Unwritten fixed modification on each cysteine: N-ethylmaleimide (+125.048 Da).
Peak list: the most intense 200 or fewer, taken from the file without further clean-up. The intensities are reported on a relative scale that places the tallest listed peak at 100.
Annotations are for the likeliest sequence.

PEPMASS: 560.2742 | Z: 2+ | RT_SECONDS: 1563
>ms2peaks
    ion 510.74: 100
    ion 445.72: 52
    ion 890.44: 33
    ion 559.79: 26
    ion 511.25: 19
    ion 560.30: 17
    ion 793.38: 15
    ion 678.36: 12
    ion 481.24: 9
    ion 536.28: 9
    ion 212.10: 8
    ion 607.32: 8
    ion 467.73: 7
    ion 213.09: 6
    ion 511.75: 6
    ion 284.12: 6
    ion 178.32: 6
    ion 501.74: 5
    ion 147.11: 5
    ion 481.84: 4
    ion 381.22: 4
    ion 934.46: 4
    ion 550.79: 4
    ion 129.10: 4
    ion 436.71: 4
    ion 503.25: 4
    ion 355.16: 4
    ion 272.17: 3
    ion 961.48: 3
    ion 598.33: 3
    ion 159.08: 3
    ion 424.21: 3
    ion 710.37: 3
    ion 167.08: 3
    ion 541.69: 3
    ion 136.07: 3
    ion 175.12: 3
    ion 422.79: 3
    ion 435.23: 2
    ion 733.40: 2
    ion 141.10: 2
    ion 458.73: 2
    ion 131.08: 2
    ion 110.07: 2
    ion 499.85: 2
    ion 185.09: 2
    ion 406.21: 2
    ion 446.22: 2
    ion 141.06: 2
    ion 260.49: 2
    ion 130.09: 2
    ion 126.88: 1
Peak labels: 131.08: a2, 136.07: Imm-Y, 141.06: b2-H2O, 159.08: b2, 175.12: y1, 185.09: PD-CO internal, 212.10: b3-H2O, 213.09: PD internal, 272.17: y2, 284.12: APD internal, 355.16: APDA internal, 435.23: y3, 436.71: y8-H2O^2, 445.72: y8^2, 446.22: y8^2 M+1, 481.24: y9^2, 536.28: y4, 607.32: y5, 678.36: y6, 793.38: y7, 890.44: y8
First choice: ASAPDAATYPR
Match confidence: almost certain
Mods: none; Chemical formula: C48H74N14O17; Theoretical neutral mass: 1118.5356 Da; Mass error: -1.6 ppm; Intensity explained: 42%; Bond coverage: 9 of 10; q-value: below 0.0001; Termini: one end was not made by the enzyme

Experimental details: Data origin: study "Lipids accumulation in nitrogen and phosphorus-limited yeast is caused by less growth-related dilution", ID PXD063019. The study covers Yarrowia lipolytica and Rhodotorula toruloides. Conditions of this sample: strain: IFO0880; material: cells; method: label-free data-dependent acquisition, Orbitrap Fusion Lumos. Peptides were generated by digestion with trypsin. The spectra were recorded with HCD fragmentation.